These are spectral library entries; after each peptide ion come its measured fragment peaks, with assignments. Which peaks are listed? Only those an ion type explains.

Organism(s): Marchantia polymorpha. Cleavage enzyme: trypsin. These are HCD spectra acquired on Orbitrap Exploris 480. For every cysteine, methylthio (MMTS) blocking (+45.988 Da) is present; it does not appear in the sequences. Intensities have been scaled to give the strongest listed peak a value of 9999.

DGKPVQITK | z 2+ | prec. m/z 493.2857
129.102:9999 <y1-18>,130.086:627 <y1-17>,145.061:128 <a2>,147.112:940 <y1>,169.133:297 <int. PV-28>,
173.056:111 <b2>,186.123:1478 <int. GK>,197.128:284 <int. PV>,214.155:225 <int. QI-28>,228.133:135 <int. VQ>,
230.149:268 <y2-18>,242.149:138 <int. QI>,248.160:1026 <y2>,283.139:1102 <b3-18>,301.150:167 <b3>,
313.168:258 <b6(2+)>,325.186:2724 <int. PVQ>,343.214:625 <y6(2+)>,361.243:463 <y3>,398.749:106 <y7-17(2+)>,
407.262:280 <y7(2+)>,435.773:146 <y8(2+)>,438.270:923 <int. PVQI>,471.291:156 <y4-18>,472.275:353 <y4-17>,
489.303:606 <y4>,497.272:135 <b5>,539.319:454 <int. PVQIT>,588.370:401 <y5>,608.304:107 <b6-17>,
625.330:564 <b6>,667.413:179 <y6-18>,685.423:6205 <y6>,710.419:128 <a7>,738.412:379 <b7>
Reliability: very strong

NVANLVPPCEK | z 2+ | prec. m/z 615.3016
129.102:236 <y1-18>,147.113:246 <y1>,169.133:221 <int. VP-28>,186.087:654 <int. AN>,186.123:5087 <a2>,
197.092:166 <b2-17>,197.128:219 <int. VP>,200.139:195 <int. NL-28>,214.118:2322 <b2>,228.134:298 <int. NL>,
258.144:125 <y2-18>,267.145:124 <b3-18>,268.129:243 <b3-17>,285.155:733 <b3>,299.171:813 <int. ANL>,
327.202:247 <int. NLV>,344.108:179 <int. PPC>,376.099:124 <int. PCE>,382.171:246 <b4-17>,398.240:127 <int. VANL>,
399.198:399 <b4>,425.151:200 <y3>,473.152:560 <int. PPCE>,494.271:435 <b5-18>,512.282:518 <b5>,
522.204:1233 <y4>,601.246:752 <y5-18>,619.257:9999 <y5>,718.326:1016 <y6>,831.410:187 <y7>,
945.453:335 <y8>,1016.491:729 <y9>
Reliability: very strong

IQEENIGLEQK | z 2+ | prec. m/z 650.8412
129.102:2563 <y1-18>,130.086:1113 <y1-17>,147.113:2390 <y1>,171.112:781 <int. IG>,214.154:598 <a2>,
225.123:3322 <b2-17>,230.113:714 <int. QE-28>,240.098:1102 <int. QE-18>,242.150:6625 <b2>,244.092:707 <int. EN>,
257.161:1328 <y2-18>,258.108:3493 <int. QE>,258.144:2915 <y2-17>,275.171:2871 <y2>,355.124:605 <int. EEN-18>,
371.193:1233 <b3>,373.135:1388 <int. EEN>,386.203:2968 <y3-18>,387.148:601 <int. QEE>,404.213:2323 <y3>,
517.299:1260 <y4>,557.292:598 <y5-17>,574.319:9262 <y5>,585.293:3222 <y10-18(2+)>,597.250:1273 <b5-17>,
687.403:3181 <y6>,801.445:2566 <y7>,912.482:642 <y8-18>,930.491:3308 <y8>,1041.518:1761 <y9-18>,
1059.530:9999 <y9>,1170.563:2861 <y10-17>,1187.588:1118 <y10>
Reliability: very strong

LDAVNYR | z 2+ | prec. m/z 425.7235
136.075:1839 <imm Y>,158.092:575 <y1-17>,159.076:293 <int. DA-28>,175.119:2756 <y1>,187.071:376 <int. DA>,
201.123:2964 <a2>,214.118:351 <int. VN>,229.118:3354 <b2>,285.155:407 <int. AVN>,300.154:707 <b3>,
321.155:838 <y2-17>,338.182:629 <y2>,435.199:1008 <y3-17>,452.224:3078 <y3>,551.293:2217 <y4>,
605.303:437 <y5-17>,622.330:8612 <y5>,719.349:620 <y6-18>,720.335:364 <y6-17>,737.356:9999 <y6>
Reliability: very strong

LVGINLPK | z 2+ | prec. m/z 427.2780
129.102:760 <y1-18>,130.086:302 <y1-17>,143.117:588 <int. GI-28>,147.113:864 <y1>,171.113:1052 <int. GI>,
185.165:9999 <a2>,200.139:583 <int. IN-28>,213.159:1296 <b2>,226.155:882 <y2-18>,228.134:478 <int. IN>,
244.165:6220 <y2>,270.181:424 <b3>,285.155:5883 <int. GIN>,357.249:897 <y3>,384.223:487 <int. VGIN>,
398.239:815 <int. GINL>,454.266:198 <y4-17>,469.312:392 <a5>,471.291:897 <y4>,480.283:150 <b5-17>,
497.308:375 <b5>,584.377:332 <y5>,624.370:186 <y6-17>,641.397:8163 <y6>,740.465:1958 <y7>
Reliability: very strong

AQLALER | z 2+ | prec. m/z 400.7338
157.133:373 <int. LA-28>,158.092:289 <y1-17>,172.108:382 <a2>,175.119:2588 <y1>,183.076:3286 <b2-17>,
185.128:652 <int. LA>,200.103:4987 <b2>,215.138:167 <int. LE-28>,243.133:355 <int. LE>,244.644:131 <y4(2+)>,
286.150:116 <y2-18>,287.134:728 <y2-17>,296.160:176 <b3-17>,298.212:162 <int. LAL>,304.161:726 <y2>,
313.186:325 <b3>,314.170:104 <int. ALE>,356.210:1022 <y6-18(2+)>,417.245:1488 <y3>,471.254:277 <y4-17>,
488.282:5082 <y4>,583.352:102 <y5-18>,584.340:365 <y5-17>,601.365:9999 <y5>,712.397:2384 <y6-17>,
729.423:170 <y6>
Reliability: very strong